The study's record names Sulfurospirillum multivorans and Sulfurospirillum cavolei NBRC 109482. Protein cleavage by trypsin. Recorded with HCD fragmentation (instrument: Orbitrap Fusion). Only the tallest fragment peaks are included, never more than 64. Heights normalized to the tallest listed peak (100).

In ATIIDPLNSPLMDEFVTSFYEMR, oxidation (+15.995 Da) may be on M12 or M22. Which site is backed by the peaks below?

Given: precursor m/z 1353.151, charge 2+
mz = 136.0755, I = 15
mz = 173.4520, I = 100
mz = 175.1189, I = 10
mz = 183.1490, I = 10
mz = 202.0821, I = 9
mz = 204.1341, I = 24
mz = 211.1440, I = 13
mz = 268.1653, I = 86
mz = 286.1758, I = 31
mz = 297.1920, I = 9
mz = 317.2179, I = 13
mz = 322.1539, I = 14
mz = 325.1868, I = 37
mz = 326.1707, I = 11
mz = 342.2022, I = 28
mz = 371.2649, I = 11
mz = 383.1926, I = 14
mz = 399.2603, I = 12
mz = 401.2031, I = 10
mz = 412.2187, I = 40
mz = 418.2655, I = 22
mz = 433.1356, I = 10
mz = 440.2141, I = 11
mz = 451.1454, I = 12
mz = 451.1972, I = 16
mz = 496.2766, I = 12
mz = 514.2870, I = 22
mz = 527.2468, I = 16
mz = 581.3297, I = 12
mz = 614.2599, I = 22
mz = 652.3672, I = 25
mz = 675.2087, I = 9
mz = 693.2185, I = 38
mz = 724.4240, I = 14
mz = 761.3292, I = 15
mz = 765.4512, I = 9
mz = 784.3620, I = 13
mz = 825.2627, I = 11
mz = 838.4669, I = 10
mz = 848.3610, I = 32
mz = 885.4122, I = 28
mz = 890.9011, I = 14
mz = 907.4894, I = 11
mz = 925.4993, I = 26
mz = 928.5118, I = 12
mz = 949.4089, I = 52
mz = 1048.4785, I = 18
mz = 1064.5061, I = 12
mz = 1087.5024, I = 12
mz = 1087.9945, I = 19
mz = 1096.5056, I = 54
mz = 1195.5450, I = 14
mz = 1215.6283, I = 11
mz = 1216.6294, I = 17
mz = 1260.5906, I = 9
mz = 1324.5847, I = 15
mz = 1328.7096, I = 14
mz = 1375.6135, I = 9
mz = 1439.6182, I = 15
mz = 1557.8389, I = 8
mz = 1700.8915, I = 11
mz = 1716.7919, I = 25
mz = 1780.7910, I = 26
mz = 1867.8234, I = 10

For y4 at 614.2599, y6 at 848.3610 and y7 at 949.4089, M22 gives a match and placement on M12 gives none. The modification is located at M22, i.e. ATIIDPLNSPLMDEFVTSFYEM[Oxidation]R.

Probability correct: 99%
Fragment annotation: 136.0755 = imm Y; 175.1189 = y1; 183.1490 = internal PL-CO; 202.0821 = internal NS; 211.1440 = internal PL; 268.1653 = b3-H2O; 286.1758 = b3; 322.1539 = y2; 325.1868 = internal PLN; 326.1707 = internal IDP; 342.2022 = internal IID; 371.2649 = a4; 399.2603 = b4; 412.2187 = internal PLNS; 440.2141 = internal DPLN; 451.1972 = y3; 496.2766 = b5-H2O; 514.2870 = b5; 614.2599 = y4; 724.4240 = b7; 761.3292 = y5; 784.3620 = y6-CH4SO; 838.4669 = b8; 848.3610 = y6; 885.4122 = y7-CH4SO; 890.9011 = y14(2+); 907.4894 = b9-H2O; 925.4993 = b9; 949.4089 = y7; 1048.4785 = y8; 1064.5061 = y18-CH4SO(2+); 1087.5024 = y18-H2O(2+); 1087.9945 = y18-NH3(2+); 1096.5056 = y18(2+); 1195.5450 = y9; 1260.5906 = y10-CH4SO; 1324.5847 = y10; 1375.6135 = y11-CH4SO; 1439.6182 = y11; 1716.7919 = y14-CH4SO; 1780.7910 = y14; 1867.8234 = y15